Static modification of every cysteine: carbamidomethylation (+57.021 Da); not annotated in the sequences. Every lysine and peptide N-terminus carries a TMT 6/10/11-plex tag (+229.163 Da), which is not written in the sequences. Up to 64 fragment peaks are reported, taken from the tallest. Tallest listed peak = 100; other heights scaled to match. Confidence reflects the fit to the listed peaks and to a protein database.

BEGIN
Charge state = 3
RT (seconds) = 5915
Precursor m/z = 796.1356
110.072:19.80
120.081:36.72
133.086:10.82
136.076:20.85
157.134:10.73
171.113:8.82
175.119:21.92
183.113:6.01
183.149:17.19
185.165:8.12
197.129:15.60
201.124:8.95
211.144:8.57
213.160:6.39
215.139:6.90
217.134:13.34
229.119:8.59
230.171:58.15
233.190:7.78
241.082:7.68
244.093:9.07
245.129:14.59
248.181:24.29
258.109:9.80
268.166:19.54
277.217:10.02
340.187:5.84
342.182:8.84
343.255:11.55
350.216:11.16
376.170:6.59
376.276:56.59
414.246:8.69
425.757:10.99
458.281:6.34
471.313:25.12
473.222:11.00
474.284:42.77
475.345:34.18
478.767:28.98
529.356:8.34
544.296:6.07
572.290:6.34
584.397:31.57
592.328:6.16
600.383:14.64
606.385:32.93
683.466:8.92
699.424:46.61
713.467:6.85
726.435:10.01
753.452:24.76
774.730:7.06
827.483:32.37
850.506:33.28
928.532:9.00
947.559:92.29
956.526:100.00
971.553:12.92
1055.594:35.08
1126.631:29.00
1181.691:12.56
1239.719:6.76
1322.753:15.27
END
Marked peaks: 120.081 is F immonium; 171.113 is internal VA; 183.113 is internal TV-H2O; 197.129 is internal VP; 201.124 is internal TV; 215.139 is internal LT; 217.134 is internal PF-CO; 229.119 is internal LD; 230.171 is tag ion; 244.093 is internal DQ; 245.129 is internal PF; 258.109 is internal QE; 342.182 is internal PPF; 343.255 is b1; 376.170 is internal PFM; 376.276 is y1; 425.757 is y5 2+; 471.313 is b2; 473.222 is internal PPFM; 474.284 is y6 2+; 475.345 is y2; 572.290 is internal PPFMV; 584.397 is b3; 606.385 is y3; 699.424 is b4; 753.452 is y4; 827.483 is b5; 850.506 is y5; 928.532 is a6; 947.559 is y6; 956.526 is b6; 1055.594 is b7; 1126.631 is b8; 1239.719 is b9; 1322.753 is b10-H2O
Possible identities:
1. LQLDQEVALTVPPFMVK, probability 0.99
Modifications: only the fixed ones
Elemental formula: C105[13C]8H186N22[15N]2O29S
Mass error: +4.3 ppm
Explained intensity: 72%
Cleavages seen: 15 of 16
From protein: Uncharacterized protein (Synpcc7942_0204, Q31RT3)
Residues: 130-146
Residues the ladder does not order: T10-V11

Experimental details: The material is from Synechococcus elongatus PCC 7942 = FACHB-805. Protein digestion was performed with trypsin.